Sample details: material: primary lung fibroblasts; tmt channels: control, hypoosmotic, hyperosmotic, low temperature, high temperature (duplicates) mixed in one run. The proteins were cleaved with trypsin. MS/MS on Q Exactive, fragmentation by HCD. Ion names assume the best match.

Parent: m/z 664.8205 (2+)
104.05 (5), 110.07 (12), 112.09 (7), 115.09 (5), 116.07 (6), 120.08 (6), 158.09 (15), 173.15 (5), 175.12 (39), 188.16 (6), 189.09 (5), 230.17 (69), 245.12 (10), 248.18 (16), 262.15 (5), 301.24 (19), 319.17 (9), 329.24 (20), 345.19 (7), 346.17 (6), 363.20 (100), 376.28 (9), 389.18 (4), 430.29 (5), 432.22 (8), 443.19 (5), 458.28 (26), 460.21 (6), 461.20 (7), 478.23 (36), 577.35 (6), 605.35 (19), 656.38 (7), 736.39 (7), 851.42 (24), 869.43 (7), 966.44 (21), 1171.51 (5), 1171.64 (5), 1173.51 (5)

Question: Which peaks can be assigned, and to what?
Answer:
imm(M)	104.05
imm(R-NH3)	112.09
imm(F)	120.08
y(1)-NH3	158.09
y(1)	175.12
internal TS	189.09
whole tag	230.17
y(2)-NH3	245.12
y(2)	262.15
a(1)	301.24
b(1)	329.24
y(3)-H2O	345.19
y(3)-NH3	346.17
y(3)	363.20
a(2)	430.29
b(2)	458.28
y(4)-H2O	460.21
y(4)-NH3	461.20
y(4)	478.23
a(3)	577.35
b(3)	605.35
b(4)	736.39
b(5)	851.42
b(6)	966.44

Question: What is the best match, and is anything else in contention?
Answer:
- (tmt)-VEFMDDTSR - 99%

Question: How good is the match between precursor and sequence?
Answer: The calculated value is m/z 664.8213, and the resulting error is -1.2 ppm.

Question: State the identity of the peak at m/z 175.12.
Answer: The ion at m/z 175.12 is y(1), corresponding to the last residue (R), charge 1+.